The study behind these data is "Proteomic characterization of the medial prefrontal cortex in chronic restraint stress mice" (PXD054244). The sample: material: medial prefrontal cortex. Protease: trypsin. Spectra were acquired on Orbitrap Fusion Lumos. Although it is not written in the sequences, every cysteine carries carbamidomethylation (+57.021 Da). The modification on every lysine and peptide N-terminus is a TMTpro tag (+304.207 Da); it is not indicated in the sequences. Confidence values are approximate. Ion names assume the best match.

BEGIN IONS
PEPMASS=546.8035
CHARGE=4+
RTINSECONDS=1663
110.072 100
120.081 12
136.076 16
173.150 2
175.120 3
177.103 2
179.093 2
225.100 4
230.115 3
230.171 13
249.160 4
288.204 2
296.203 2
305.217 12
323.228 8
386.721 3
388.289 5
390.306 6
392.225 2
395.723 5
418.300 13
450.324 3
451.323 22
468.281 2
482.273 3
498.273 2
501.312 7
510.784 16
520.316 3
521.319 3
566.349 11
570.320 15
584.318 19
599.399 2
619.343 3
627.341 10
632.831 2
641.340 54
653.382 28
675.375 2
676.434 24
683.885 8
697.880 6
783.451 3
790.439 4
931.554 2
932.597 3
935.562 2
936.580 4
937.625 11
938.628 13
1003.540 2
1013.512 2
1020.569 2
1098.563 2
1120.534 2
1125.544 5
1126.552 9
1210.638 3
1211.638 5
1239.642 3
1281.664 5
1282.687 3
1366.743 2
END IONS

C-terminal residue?
Lysine, i.e. K.

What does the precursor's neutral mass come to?
2183.185 Da, which is the difference m/z − 1.00728 multiplied by 4.

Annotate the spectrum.
| m/z | ion |
|---|---|
| 451.32 | y1 +K |
| 566.35 | y2 +D |
| 653.38 | y3 +S |
| 790.44 | y4 +H |
| 395.72 | y4^2 |
| 482.27 | b6^2 |
| 1020.57 | b7 +G |
| 510.78 | b7^2 |
| 584.32 | b8^2 +F |
| 1281.66 | b9 +N |
| 641.34 | b9^2 |
| 697.88 | b10^2 +L |
| 386.72 | y4-H2O^2 |
| 501.31 | b2-NH3 |
| 783.45 | b5-NH3 |
| 392.23 | b5-NH3^2 |
| 1003.54 | b7-NH3 |
| 632.83 | b9-NH3^2 |
| 225.10 | int(HS) |
| 110.07 | Imm-H |
| 120.08 | Imm-F |
| 136.08 | Imm-Y |
| 305.22 | whole tag |

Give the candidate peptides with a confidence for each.
RGPQGYGFNLHSDK
Match probability: 0.99
Lower-ranked matches: none in contention

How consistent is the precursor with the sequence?
The error is +5.3 ppm relative to the theoretical m/z of 546.8006.

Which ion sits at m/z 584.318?
The ion b8^2 accounts for m/z 584.318: the first 8 residues (RGPQGYGF), charge 2+.

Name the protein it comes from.
Na(+)/H(+) exchange regulatory cofactor NHE-RF2 (Nherf2, Q9JHL1), residues 156 to 169.

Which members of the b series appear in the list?
b6, b7, b8, b9 and b10.